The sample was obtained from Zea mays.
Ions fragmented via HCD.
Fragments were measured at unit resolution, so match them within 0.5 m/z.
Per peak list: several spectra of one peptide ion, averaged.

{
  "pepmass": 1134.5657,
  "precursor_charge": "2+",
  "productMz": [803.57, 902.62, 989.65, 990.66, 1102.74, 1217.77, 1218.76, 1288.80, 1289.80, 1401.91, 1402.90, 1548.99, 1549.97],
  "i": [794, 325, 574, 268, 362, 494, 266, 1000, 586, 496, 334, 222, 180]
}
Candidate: SGETEDTFIADLSVGLSTGQIK 90%
Molecular formula: C97H158N24O38 | Cleavages seen: 8 of 21 | Protein match: Enolase 1 (ENO1, P26301) | Residues: 384-405 | Taxon: Zea mays
Fragment ions: 803.57 -> y8, 902.62 -> y9 +V, 989.65 -> y10 +S, 1102.74 -> y11 +L, 1217.77 -> y12 +D, 1288.80 -> y13 +A, 1401.91 -> y14 +I, 1548.99 -> y15 +F, 990.66 -> y10 13C, 1218.76 -> y12 13C, 1289.80 -> y13 13C, 1402.90 -> y14 13C, 1549.97 -> y15 13C